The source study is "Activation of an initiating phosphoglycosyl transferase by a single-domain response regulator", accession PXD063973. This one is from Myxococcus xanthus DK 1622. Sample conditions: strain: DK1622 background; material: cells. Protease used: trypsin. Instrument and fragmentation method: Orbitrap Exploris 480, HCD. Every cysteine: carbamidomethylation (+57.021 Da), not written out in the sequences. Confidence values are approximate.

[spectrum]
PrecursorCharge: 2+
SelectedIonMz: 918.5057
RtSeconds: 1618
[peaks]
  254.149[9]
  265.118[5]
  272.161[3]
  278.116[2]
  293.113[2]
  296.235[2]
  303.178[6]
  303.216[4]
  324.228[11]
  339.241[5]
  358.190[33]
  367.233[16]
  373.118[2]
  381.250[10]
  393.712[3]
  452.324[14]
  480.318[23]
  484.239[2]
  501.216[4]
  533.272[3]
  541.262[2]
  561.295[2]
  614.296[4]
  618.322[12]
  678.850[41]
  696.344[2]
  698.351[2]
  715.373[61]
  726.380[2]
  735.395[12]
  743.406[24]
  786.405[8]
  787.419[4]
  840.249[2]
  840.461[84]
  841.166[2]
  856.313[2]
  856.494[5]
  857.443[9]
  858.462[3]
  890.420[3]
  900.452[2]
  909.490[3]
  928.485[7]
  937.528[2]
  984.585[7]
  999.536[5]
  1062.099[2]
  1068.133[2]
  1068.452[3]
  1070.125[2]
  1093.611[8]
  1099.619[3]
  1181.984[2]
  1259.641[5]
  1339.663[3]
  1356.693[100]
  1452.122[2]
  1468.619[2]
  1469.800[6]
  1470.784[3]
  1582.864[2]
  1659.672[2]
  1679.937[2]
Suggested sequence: GVPLLPCDKIPITEQR
Est. probability: 0.99
Elemental formula: C81H138N22O24S; Matched intensity: 65%; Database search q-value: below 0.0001; Order not shown by the fragments: G1-V2, P11-I12, T13-E14, Q15-R16
Explained peaks: 1356.693 -> y11 | 840.461 -> y14²⁺ | 678.850 -> y11²⁺ | 743.406 -> y6 | 480.318 -> b5 | 367.233 -> b4 | 452.324 -> a5 | 735.395 -> y12²⁺ | 324.228 -> PLL internal | 254.149 -> b3 | 1093.611 -> b10 | 984.585 -> y8 | 303.178 -> y2 | 339.241 -> a4 | 856.494 -> y7 | 1259.641 -> y10 | 614.296 -> PCDKI internal | 501.216 -> PCDK internal | 1339.663 -> y11-NH3 | 1099.619 -> y9 | 533.272 -> y4 | 726.380 -> y6-NH3 | 1679.937 -> y14 | 696.344 -> PLLPCD internal | 373.118 -> PCD internal | 1582.864 -> y13